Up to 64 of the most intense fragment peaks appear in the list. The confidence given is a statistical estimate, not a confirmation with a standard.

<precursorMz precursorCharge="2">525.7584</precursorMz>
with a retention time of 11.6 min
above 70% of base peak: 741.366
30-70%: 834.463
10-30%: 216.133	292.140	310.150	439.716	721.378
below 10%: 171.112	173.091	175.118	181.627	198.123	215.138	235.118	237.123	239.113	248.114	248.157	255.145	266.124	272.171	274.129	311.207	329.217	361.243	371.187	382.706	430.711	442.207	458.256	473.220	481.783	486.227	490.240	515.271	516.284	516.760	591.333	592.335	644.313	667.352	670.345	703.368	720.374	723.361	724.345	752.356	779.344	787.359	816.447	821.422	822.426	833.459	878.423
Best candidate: ATHPEGWPR (prob. 99%)
Formula: C47H67N15O13
Calculated mass: 1049.5043 Da
Share of listed intensity explained: 59%
Bonds covered: 7 of 8
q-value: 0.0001
Order not fixed by the main ion series: G6-W7
Explained peaks: 175.12 is y(1) | 272.17 is y(2) | 515.27 is y(4) | 644.31 is y(5) | 741.37 is y(6) | 371.19 is y(6) 2+ | 878.42 is y(7) | 439.72 is y(7) 2+ | 490.24 is y(8) 2+ | 173.09 is b(2) | 310.15 is b(3) | 779.34 is b(7) | 255.15 is y(2)-NH3 | 723.36 is y(6)-H2O | 724.35 is y(6)-NH3 | 430.71 is y(7)-H2O 2+ | 292.14 is b(3)-H2O | 235.12 is internal-HP | 239.11 is internal-TH

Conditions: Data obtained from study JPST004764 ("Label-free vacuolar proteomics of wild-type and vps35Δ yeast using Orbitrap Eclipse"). The sample analysed here came from Saccharomyces cerevisiae. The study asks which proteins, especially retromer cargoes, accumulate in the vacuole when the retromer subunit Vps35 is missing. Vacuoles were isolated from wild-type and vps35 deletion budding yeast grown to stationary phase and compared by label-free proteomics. Sample details: strain: BY4741; material: isolated vacuoles; genotype: vps35 deletion; time: stationary phase. Proteins were digested with trypsin. MS/MS on Orbitrap Eclipse, fragmentation by HCD.